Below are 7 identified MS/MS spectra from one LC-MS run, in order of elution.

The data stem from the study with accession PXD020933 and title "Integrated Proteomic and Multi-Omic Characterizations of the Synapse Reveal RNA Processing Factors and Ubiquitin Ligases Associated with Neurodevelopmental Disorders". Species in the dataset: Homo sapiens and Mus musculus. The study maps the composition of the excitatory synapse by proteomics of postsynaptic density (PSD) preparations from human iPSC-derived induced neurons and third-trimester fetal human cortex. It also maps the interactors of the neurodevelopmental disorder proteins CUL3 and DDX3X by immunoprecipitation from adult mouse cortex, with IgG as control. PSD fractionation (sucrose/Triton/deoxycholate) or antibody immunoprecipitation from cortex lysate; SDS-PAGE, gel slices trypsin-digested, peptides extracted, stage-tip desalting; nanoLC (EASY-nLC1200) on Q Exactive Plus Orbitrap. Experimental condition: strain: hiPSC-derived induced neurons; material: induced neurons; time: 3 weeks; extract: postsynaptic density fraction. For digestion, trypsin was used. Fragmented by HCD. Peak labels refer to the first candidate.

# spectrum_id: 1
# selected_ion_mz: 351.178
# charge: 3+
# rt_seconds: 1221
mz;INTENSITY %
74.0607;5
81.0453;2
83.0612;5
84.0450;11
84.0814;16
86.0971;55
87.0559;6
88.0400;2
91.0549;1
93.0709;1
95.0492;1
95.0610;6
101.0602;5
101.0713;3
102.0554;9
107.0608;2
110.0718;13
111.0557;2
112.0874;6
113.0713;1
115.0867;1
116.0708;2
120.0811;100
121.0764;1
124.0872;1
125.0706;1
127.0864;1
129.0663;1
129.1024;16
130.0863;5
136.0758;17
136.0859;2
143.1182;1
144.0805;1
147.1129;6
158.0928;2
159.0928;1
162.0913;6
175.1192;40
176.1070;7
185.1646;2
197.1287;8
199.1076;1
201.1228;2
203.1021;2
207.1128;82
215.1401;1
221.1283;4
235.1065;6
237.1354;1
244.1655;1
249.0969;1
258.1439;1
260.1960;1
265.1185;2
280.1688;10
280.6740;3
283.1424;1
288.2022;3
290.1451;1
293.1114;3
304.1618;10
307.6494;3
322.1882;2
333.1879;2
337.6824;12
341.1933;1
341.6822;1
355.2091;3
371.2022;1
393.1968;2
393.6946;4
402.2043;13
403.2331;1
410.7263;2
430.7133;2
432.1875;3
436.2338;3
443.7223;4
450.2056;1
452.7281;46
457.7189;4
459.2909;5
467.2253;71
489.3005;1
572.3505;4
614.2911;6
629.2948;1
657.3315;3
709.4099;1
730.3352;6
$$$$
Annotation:
mz,ion
74.0607,immonium T
84.0450,immonium E-H2O
86.0971,immonium L/I
88.0400,immonium D
102.0554,immonium E
112.0874,immonium R-NH3
120.0811,immonium F
158.0928,y(1)-NH3
175.1192,y(1)
221.1283,a(2)
280.1688,y(4)^2
290.1451,y(2)
337.6824,y(5)^2
393.1968,y(6)-H2O^2
393.6946,y(6)-NH3^2
402.2043,y(6)^2
403.2331,y(3)
443.7223,y(7)-H2O^2
452.7281,y(7)^2
657.3315,y(5)-NH3
Suggested sequence: FTEDRLDR - 99%
Share of listed intensity explained: 46% | Bond coverage: 7 of 7 | Taxon: Homo sapiens | Measured neutral mass: 1050.512 Da

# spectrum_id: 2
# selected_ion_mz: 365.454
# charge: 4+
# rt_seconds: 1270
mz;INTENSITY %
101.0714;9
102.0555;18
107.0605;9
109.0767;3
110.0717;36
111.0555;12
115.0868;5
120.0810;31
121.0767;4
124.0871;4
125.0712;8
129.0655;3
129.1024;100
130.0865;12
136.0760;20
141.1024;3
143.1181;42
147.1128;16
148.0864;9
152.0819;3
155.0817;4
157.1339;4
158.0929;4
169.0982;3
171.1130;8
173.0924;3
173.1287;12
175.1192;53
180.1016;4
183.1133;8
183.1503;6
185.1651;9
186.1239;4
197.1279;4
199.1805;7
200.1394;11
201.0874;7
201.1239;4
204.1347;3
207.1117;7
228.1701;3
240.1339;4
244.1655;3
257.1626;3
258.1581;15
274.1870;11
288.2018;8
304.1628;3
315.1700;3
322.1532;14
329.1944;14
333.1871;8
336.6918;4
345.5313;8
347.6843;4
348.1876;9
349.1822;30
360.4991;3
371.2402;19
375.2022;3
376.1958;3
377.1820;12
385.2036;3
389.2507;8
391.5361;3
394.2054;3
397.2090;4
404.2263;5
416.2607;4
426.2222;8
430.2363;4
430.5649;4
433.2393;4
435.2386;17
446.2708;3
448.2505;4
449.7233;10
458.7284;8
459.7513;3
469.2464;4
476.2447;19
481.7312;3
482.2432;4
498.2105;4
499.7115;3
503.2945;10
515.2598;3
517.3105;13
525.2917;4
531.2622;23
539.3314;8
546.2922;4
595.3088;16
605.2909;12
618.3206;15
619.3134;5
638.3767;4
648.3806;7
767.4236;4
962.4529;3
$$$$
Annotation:
mz,ion
102.0555,immonium E
143.1181,a(2)
158.0929,y(1)-NH3
171.1130,b(2)
175.1192,y(1)
377.1820,y(3)
397.2090,y(10)^3
430.2363,y(11)^3
476.2447,y(4)
481.7312,y(8)^2
531.2622,y(9)^2
595.3088,y(10)^2
605.2909,y(5)
962.4529,y(8)
Suggested sequence: GLVKVNDKEVSDR - 99%
Share of listed intensity explained: 23% | Bond coverage: 8 of 12 | Measured neutral mass: 1457.787 Da

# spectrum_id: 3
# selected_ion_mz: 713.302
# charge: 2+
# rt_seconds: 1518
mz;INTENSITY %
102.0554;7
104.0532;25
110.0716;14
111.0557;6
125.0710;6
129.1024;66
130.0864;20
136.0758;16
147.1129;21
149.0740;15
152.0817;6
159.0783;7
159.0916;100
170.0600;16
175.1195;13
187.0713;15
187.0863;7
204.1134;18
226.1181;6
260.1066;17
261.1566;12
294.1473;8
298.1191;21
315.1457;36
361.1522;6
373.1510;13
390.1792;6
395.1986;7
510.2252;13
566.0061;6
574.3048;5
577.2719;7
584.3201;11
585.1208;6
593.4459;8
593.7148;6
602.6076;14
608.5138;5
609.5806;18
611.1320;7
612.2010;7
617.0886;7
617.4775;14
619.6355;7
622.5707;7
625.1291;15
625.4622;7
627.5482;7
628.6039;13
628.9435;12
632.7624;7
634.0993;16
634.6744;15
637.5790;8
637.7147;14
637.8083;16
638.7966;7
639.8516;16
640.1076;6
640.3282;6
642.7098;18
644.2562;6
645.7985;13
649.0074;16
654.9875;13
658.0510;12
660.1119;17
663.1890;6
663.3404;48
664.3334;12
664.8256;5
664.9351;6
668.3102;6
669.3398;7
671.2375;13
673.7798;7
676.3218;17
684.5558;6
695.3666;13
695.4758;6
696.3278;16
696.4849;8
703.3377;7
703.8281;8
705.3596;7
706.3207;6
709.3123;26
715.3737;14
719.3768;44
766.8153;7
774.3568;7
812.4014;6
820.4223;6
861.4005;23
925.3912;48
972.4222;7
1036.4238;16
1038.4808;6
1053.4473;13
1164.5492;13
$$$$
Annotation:
mz,ion
102.0554,immonium E
104.0532,immonium M
129.1024,y(1)-H2O
130.0864,y(1)-NH3
147.1129,y(1)
159.0783,a(2)
159.0916,immonium W
187.0713,b(2)
294.1473,y(2)
373.1510,b(3)
395.1986,y(3)
510.2252,y(4)
709.3123,y(6)
861.4005,y(8)-CH4SO
925.3912,y(8)
1036.4238,y(9)-NH3
1053.4473,y(9)
Suggested sequence: GEWQSEAQDTM[Oxidation]K - 99%
Share of listed intensity explained: 32% | Bond coverage: 8 of 11 | Measured neutral mass: 1424.589 Da

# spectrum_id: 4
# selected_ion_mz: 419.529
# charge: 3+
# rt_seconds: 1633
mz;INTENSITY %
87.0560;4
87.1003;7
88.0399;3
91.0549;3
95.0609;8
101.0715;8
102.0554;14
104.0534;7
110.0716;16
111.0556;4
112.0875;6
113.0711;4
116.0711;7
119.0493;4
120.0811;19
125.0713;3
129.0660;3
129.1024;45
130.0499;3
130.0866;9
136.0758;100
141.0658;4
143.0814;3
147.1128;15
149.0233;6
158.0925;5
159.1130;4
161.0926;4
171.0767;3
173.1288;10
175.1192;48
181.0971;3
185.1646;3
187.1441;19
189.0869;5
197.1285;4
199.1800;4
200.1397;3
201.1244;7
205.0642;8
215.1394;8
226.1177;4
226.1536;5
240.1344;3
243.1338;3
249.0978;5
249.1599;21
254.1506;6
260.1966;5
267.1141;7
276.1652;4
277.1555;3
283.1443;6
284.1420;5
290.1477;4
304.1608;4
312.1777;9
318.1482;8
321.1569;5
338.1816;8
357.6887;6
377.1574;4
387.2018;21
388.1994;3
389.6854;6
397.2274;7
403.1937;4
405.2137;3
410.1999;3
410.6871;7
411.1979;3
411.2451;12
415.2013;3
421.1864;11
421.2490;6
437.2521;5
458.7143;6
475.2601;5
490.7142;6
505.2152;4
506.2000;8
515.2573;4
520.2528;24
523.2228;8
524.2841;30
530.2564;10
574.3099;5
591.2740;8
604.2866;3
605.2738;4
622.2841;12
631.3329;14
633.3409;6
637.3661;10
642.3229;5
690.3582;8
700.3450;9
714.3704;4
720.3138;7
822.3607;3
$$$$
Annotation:
mz,ion
88.0399,immonium D
104.0534,immonium M
110.0716,immonium H
112.0875,immonium R-NH3
136.0758,immonium Y
158.0925,y(1)-NH3
175.1192,y(1)
249.1599,a(2)
277.1555,b(2)
312.1777,y(2)
357.6887,y(6)-CH4SO^2
389.6854,y(6)^2
411.2451,y(3)
458.7143,y(8)-CH4SO^2
490.7142,y(8)^2
574.3099,y(4)
631.3329,y(5)
714.3704,y(6)-CH4SO
Suggested sequence: YLSDM[Oxidation]GYVHR - 99%
Share of listed intensity explained: 32% | Bond coverage: 7 of 9 | Measured neutral mass: 1255.565 Da

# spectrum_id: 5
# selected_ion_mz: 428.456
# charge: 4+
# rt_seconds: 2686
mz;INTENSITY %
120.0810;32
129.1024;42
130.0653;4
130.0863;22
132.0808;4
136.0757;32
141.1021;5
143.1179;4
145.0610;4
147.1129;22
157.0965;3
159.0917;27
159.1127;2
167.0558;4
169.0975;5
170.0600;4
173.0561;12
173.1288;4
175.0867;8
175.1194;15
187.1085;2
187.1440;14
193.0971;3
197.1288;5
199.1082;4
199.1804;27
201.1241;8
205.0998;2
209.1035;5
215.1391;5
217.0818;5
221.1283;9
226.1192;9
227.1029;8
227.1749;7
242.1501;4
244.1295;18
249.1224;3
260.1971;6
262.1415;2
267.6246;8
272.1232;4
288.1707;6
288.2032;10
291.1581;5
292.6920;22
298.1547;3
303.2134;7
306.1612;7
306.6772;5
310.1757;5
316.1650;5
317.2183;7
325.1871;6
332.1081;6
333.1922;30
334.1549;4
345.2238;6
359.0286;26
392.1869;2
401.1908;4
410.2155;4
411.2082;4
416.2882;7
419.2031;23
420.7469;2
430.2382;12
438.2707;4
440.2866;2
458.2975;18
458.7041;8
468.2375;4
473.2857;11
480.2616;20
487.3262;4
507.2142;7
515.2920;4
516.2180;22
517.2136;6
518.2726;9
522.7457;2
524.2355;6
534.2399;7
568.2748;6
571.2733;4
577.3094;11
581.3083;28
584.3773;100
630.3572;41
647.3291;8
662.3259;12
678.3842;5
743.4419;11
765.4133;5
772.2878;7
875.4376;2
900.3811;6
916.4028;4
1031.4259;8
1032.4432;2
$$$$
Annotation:
mz,ion
120.0810,immonium F
129.1024,y(1)-H2O
130.0863,y(1)-NH3
147.1129,y(1)
159.0917,immonium W
291.1581,y(4)^2
316.1650,y(2)-NH3
332.1081,internal TDD
333.1922,y(2)
392.1869,b(7)-H2O^2
401.1908,b(7)^2
458.7041,b(8)^2
468.2375,b(4)
480.2616,y(3)
507.2142,b(9)-H2O^2
516.2180,b(9)^2
581.3083,y(4)
916.4028,b(8)
1031.4259,b(9)
Suggested sequence: MKAHTMTDDVTFWK - 99%
Share of listed intensity explained: 29% | Bond coverage: 8 of 13 | Measured neutral mass: 1709.795 Da

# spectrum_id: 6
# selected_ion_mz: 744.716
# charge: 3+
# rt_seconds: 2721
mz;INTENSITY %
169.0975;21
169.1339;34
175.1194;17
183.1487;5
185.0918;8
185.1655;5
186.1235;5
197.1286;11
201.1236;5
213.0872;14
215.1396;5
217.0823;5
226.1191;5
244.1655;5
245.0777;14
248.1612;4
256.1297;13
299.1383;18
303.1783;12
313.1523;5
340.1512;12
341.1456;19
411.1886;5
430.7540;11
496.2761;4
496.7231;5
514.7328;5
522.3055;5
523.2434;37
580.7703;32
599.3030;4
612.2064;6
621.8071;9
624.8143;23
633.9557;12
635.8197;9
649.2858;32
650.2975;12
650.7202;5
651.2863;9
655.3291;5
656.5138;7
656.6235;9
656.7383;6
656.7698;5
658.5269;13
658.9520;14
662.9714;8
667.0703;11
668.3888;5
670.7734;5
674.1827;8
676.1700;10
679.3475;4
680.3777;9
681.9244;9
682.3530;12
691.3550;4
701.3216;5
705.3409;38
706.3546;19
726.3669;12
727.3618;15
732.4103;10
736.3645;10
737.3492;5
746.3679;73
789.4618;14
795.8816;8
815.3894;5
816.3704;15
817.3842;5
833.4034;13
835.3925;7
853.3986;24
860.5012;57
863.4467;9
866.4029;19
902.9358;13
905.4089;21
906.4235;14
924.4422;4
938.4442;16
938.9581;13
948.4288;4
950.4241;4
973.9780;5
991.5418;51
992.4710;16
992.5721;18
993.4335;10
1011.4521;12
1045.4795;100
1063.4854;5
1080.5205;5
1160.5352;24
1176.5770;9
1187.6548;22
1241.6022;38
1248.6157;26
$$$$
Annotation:
mz,ion
226.1191,internal PGA
313.1523,internal QPS
341.1456,internal PDQ
430.7540,b(10)^2
496.2761,b(11)^2
514.7328,y(10)-NH3^2
522.3055,b(6)
523.2434,y(10)^2
705.3409,y(7)
789.4618,b(9)
815.3894,y(8)-H2O
816.3704,y(8)-NH3
833.4034,y(8)
860.5012,b(10)
948.4288,y(9)
991.5418,b(11)
1045.4795,y(10)
1187.6548,b(13)
1241.6022,y(12)
Suggested sequence: KPPGAAPLGAMPVPDQPSSASEK - 90%
Share of listed intensity explained: 32% | Bond coverage: 8 of 22 | Taxon: Homo sapiens | Measured neutral mass: 2231.126 Da

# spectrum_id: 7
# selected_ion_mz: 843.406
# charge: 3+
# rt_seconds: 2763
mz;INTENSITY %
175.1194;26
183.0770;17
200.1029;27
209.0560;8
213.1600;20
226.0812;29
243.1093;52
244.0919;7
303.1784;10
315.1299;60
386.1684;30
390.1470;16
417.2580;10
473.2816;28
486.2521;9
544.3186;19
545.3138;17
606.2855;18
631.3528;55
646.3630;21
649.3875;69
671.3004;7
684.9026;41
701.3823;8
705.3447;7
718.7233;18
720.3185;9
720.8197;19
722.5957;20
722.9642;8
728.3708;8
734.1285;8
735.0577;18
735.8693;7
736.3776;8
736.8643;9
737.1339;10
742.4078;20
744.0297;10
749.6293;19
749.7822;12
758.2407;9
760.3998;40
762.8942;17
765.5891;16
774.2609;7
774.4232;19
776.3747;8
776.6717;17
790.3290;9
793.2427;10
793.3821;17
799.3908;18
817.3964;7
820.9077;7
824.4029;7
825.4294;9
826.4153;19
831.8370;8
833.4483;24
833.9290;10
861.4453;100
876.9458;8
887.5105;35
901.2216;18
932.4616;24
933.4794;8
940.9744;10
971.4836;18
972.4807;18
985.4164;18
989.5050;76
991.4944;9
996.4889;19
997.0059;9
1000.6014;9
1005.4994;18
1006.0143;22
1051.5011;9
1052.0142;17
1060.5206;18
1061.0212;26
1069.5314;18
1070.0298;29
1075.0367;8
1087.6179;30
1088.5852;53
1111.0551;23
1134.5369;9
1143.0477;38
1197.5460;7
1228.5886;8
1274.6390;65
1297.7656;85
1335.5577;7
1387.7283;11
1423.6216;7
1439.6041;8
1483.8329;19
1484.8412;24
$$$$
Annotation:
mz,ion
175.1194,y(1)
226.0812,b(2)-NH3
243.1093,b(2)
303.1784,y(2)
390.1470,b(3)
473.2816,y(4)
486.2521,y(9)-H2O^2
544.3186,y(5)
631.3528,y(6)
720.3185,b(12)^2
720.8197,b(12)^2 isotope
760.3998,y(7)
762.8942,y(14)^2
861.4453,y(8)
876.9458,y(16)^2
932.4616,y(17)-NH3^2
940.9744,y(17)^2
971.4836,y(9)-H2O
972.4807,y(9)-NH3
985.4164,b(8)-H2O
989.5050,y(9)
996.4889,y(18)-H2O^2
1005.4994,y(18)^2
1060.5206,y(19)-H2O^2
1061.0212,y(19)-NH3^2
1069.5314,y(19)^2
1070.0298,y(19)^2 isotope
1088.5852,y(10)
1111.0551,y(20)-CH4SO^2
1134.5369,y(20)-NH3^2
1143.0477,y(20)^2
1274.6390,y(12)
1387.7283,y(13)
Suggested sequence: NQM[Oxidation]QEQLDHLGEVQTESAGIQR at M+1 - 90%
Share of listed intensity explained: 46% | Bond coverage: 17 of 21 | Measured neutral mass: 2527.196 Da (M+1 peak)
Probably co-isolated: AQDAPLSLLQTQGGRK [z=2] - b(2) 200.1029, b(3) 315.1299, b(4) 386.1684, y(4) 417.2580, y(5) 545.3138, y(6) 646.3630, y(7) 774.4232, y(8) 887.5105, y(10) 1087.6179, y(12) 1297.7656, y(14) 1483.8329